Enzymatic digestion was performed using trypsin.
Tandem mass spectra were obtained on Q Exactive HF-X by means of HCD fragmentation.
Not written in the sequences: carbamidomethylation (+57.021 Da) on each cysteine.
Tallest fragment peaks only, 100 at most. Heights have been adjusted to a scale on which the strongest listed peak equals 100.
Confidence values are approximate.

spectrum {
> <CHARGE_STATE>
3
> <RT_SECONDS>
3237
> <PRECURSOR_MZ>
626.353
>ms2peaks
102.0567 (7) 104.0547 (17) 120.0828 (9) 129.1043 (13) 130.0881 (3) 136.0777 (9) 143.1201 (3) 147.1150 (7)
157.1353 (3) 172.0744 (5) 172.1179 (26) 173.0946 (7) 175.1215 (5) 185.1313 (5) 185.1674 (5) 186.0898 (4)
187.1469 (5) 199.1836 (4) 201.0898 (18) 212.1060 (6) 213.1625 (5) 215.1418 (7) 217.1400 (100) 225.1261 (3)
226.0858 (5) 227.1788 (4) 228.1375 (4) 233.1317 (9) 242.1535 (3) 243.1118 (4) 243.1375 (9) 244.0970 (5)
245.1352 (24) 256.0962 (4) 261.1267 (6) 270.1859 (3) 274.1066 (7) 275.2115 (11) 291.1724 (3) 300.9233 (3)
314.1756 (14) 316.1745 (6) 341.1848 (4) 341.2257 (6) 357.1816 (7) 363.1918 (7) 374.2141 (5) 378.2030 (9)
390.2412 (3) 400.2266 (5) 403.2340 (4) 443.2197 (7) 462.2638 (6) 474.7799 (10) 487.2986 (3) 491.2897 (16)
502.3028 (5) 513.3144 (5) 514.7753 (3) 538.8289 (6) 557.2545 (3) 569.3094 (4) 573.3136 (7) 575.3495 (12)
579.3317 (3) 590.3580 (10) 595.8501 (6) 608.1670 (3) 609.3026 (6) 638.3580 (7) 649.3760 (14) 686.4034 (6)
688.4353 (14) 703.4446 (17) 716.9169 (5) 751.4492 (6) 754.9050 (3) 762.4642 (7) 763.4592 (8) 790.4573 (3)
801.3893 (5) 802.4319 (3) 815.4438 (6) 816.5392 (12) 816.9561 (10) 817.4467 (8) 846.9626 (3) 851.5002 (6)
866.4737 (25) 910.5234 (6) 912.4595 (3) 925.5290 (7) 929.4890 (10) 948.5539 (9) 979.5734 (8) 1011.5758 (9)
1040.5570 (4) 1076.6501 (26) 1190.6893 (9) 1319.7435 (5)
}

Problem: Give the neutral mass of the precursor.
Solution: Subtract 1.00728 from the m/z and multiply the result by 3: 1876.037 Da.

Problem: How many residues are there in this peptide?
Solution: It has 16 residues.

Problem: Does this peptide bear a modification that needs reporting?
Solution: No modification to report.

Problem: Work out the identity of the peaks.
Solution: 147.12 [y1 +K], 275.21 [y2 +K], 390.24 [y3 +D], 491.29 [y4 +T], 590.36 [y5 +V], 703.44 [y6 +L], 1076.65 [y9 +PYI], 538.83 [y9²⁺], 1190.69 [y10 +N], 595.85 [y10²⁺], 1319.74 [y11 +E], 716.92 [y12²⁺ +L], 816.96 [y14²⁺ +AE], 245.14 [b2 +MI], 316.17 [b3 +A], 801.39 [b7], 129.10 [y1-H2O], 130.09 [y1-NH3], 217.14 [a2], 314.18 [int(IAE)], 357.18 [int(LEN)], 374.21 [int(PYI)], 443.22 [int(AELE)], 487.30 [int(PYIL)], 102.06 [immonium E], 104.05 [immonium M], 136.08 [immonium Y]

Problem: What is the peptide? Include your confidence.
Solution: MIAELENPYILVTDKK - secure, 99%
Another precursor seems to contribute: NGATFIAASFVR, charge 2, m/z 627.35; its peaks: 172.07 [b2], 175.12 [y1], 243.11 [b3], 579.33 [y5], 763.46 [y7], 910.52 [y8], 1011.58 [y9]